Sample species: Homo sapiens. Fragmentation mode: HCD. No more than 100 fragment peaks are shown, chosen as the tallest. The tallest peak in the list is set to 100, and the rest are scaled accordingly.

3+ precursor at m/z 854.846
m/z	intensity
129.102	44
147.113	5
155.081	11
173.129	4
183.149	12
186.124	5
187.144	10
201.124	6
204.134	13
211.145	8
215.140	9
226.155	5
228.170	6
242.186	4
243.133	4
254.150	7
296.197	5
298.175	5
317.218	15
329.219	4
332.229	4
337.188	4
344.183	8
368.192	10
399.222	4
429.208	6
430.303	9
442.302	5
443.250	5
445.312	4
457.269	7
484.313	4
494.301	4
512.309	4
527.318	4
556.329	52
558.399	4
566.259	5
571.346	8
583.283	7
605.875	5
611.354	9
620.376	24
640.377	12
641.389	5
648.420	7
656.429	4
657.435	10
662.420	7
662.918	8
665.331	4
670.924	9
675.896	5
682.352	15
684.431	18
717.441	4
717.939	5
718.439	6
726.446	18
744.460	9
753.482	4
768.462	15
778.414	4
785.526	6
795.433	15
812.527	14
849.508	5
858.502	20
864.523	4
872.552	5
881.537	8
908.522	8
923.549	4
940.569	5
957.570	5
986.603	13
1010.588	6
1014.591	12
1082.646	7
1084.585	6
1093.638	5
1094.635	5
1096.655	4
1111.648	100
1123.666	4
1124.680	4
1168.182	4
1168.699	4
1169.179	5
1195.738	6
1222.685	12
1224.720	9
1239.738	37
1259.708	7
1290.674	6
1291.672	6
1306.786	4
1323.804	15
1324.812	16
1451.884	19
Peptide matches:
  KVTLELKPLSTLQPGVNSGAVILGK - 99%
Modifications: none
Calculated mass: 2561.5156 Da
Protein's organism: Homo sapiens
Measured neutral mass: 2561.516 Da
Stretches of unproven order: K1-V2, P8-T11, G19-V21
Annotation:
129.102 → y1-H2O
147.113 → y1
155.081 → int PG
173.129 → int VT-CO
186.124 → y2-H2O
187.144 → int TL-CO
201.124 → int VT
204.134 → y2
211.145 → b2-NH3
215.140 → int TL
226.155 → int KP
228.170 → b2
242.186 → int LK
243.133 → int LE
254.150 → int PGV
298.175 → int PLS
317.218 → y3
329.219 → b3
344.183 → int TLE
368.192 → int PGVN
399.222 → int PLST
430.303 → y4
442.302 → b4
443.250 → int VTLE
457.269 → int TLEL
484.313 → int LELK
512.309 → int PLSTL
556.329 → y12²⁺
571.346 → b5
605.875 → b11²⁺
611.354 → y13-H2O²⁺
657.435 → y7
662.420 → b12²⁺
662.918 → b12²⁺ iso1
684.431 → b6
717.441 → b13-H2O²⁺
717.939 → b13-NH3²⁺
718.439 → b13-NH3²⁺ iso1
726.446 → b13²⁺
744.460 → y8
812.527 → b7
858.502 → y9
957.570 → y10
1014.591 → y11
1093.638 → y12-H2O
1094.635 → y12-NH3
1111.648 → y12
1123.666 → b22²⁺
1168.182 → y23²⁺
1222.685 → y13-NH3
1306.786 → b12-NH3
1451.884 → b13